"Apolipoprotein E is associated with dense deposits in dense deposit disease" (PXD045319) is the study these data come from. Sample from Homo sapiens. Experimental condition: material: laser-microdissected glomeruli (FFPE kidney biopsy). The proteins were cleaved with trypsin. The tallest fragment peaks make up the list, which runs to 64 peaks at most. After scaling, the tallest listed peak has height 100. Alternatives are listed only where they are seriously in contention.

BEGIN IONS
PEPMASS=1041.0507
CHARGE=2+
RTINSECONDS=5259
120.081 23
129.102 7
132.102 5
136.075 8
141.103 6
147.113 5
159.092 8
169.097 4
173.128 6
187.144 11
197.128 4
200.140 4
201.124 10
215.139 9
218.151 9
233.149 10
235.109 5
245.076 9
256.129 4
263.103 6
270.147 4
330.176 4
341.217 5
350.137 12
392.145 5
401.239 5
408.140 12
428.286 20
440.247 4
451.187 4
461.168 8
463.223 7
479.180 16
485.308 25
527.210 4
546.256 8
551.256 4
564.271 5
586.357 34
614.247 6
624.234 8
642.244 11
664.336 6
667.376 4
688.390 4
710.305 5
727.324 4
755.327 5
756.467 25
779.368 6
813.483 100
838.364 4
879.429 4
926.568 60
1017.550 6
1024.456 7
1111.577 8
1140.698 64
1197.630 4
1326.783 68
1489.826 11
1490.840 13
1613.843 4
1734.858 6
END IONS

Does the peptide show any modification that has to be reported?
Nope.

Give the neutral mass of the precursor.
First m/z − 1.00728, then × 2: 2080.087 Da.

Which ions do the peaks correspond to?
| m/z | ion |
|---|---|
| 147.113 | y1 +K |
| 218.151 | y2 +A |
| 428.286 | y4 +PI |
| 485.308 | y5 +G |
| 586.357 | y6 +T |
| 756.467 | y8 +GI |
| 813.483 | y9 +G |
| 926.568 | y10 +I |
| 1140.698 | y12 +TL |
| 1326.783 | y13 +W |
| 1489.826 | y14 +Y |
| 201.124 | b2 +IS |
| 463.223 | b4 +FD |
| 755.327 | b6 +EY |
| 129.102 | y1-18 |
| 200.140 | y2-18 |
| 330.176 | b3-18 |
| 1024.456 | b8-18 |
| 173.128 | a2 |
| 187.144 | internal-TL-28 |
| 197.128 | internal-TL-18 |
| 215.139 | internal-TL |
| 235.109 | internal-SF |
| 245.076 | internal-DE |
| 256.129 | internal-TGP |
| 263.103 | internal-FD |
| 341.217 | internal-LIGG |
| 350.137 | internal-SFD |
| 392.145 | internal-FDE |
| 408.140 | internal-DEY |
| 479.180 | internal-SFDE |
| 120.081 | Imm-F |
| 136.075 | Imm-Y |
| 159.092 | Imm-W |
| 1490.840 | y14 13C |

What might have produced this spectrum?
ISFDEYWTLIGGITGPIAK
Estimated probability: 0.99
Other candidates: none

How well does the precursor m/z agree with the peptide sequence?
m/z (calc) = 1041.0513; error = -0.6 ppm.

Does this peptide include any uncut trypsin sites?
No, none.

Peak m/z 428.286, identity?
The identity of the m/z 428.286 peak is y4: the last 4 residues (PIAK), charge 1+.

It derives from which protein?
Protein S100-A16 (S100A16, Q96FQ6), residues 74 to 92.